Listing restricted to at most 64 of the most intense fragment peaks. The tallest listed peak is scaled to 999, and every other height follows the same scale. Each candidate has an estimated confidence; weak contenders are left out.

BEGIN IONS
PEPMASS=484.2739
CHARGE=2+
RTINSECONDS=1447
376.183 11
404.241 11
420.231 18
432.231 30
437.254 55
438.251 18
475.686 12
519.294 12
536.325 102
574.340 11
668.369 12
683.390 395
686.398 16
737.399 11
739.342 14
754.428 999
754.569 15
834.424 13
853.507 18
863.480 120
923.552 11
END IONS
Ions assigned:
  754.428 y6
  683.390 y5
  536.325 y4
  437.254 y3
  432.231 b4
  420.231 y3-NH3
  853.507 y7
  519.294 y4-NH3
  737.399 y6-NH3
Match: NVAFVVYR
Certainty: very strong
Chemical formula: C46H70N12O11
Theoretical neutral mass: 966.5287 Da
Precursor error: +4.7 ppm
Matched intensity: 86%
Observed mass: 966.533 Da
Order taken from the database: V6-R8

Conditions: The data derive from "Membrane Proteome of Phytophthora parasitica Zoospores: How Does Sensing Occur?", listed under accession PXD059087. The origin of the sample is Phytophthora nicotianae. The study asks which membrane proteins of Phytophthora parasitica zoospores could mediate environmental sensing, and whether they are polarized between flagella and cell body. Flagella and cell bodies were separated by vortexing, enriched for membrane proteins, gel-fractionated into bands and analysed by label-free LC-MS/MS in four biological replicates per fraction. Enzyme: trypsin. The instrument used was timsTOF Pro.